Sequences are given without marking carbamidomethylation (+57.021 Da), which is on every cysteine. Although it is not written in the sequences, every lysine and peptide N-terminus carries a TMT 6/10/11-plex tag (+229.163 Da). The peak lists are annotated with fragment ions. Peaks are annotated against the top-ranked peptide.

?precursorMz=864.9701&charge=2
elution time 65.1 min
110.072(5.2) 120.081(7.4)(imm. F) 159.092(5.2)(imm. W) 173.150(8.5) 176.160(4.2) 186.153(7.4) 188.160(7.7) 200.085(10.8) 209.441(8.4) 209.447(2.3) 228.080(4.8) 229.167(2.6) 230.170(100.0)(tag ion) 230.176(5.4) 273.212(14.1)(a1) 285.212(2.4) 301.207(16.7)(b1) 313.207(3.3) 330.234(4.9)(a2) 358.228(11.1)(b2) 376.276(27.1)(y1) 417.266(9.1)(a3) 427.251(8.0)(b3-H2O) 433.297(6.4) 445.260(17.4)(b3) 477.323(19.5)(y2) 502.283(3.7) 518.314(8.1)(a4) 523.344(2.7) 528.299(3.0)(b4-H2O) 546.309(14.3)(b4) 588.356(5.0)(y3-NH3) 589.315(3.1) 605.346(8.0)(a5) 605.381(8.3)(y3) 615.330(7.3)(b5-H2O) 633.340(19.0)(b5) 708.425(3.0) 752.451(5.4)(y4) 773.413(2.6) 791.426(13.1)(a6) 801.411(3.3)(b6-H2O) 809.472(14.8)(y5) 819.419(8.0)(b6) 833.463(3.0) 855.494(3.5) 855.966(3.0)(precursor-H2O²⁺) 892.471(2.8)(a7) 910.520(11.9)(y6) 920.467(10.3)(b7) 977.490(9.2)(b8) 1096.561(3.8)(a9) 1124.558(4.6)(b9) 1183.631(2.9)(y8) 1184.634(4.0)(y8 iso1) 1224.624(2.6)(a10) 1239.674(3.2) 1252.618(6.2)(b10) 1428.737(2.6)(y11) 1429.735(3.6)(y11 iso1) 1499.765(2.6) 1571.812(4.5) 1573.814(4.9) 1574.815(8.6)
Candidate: AGSTSWTGFQTK (near certain)

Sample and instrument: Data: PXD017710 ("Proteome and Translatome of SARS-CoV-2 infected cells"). The sample was taken from Homo sapiens. Conditions of this sample: run type: fraction series; material: cells; fraction: 7. Peptides were produced with trypsin as the protease. Instrument used: Q Exactive HF. Fragmentation used: HCD.